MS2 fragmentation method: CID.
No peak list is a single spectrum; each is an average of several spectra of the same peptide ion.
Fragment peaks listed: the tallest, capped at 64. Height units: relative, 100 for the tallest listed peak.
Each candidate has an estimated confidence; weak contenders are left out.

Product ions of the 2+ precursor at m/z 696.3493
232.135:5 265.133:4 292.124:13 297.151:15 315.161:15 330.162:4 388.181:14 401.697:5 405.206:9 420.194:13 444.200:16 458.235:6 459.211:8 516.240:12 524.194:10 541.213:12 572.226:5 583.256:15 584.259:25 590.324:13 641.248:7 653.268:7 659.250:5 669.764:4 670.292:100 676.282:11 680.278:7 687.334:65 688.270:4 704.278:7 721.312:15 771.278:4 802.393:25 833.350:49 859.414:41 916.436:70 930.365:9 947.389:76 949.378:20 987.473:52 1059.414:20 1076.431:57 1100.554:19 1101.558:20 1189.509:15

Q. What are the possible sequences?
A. QYLAGGPDTSGLGR 0.99

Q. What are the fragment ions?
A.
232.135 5 y2
265.133 4 unknown
292.124 13 b2
297.151 15 unknown
315.161 15 SGLG internal
330.162 4 unknown
388.181 14 b3-NH3
401.697 5 y8++
405.206 9 b3
420.194 13 unknown
444.200 16 unknown
458.235 6 b4-H2O
459.211 8 b4-NH3
516.240 12 b5-NH3
524.194 10 unknown
541.213 12 unknown
572.226 5 unknown
583.256 15 unknown
584.259 25 unknown
590.324 13 y6
641.248 7 unknown
653.268 7 unknown
659.250 5 unknown
669.764 4 unknown
670.292 100 unknown
676.282 11 unknown
680.278 7 unknown
687.334 65 b7
688.270 4 unknown
704.278 7 unknown
721.312 15 unknown
771.278 4 unknown
802.393 25 y8
833.350 49 unknown
859.414 41 y9
916.436 70 y10
930.365 9 unknown
947.389 76 unknown
949.378 20 unknown
987.473 52 y11
1059.414 20 unknown
1076.431 57 unknown
1100.554 19 y12
1101.558 20 y12 isotope
1189.509 15 unknown

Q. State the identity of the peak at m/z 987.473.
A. That peak, m/z 987.473, is y11: the last 11 residues (AGGPDTSGLGR), charge 1+.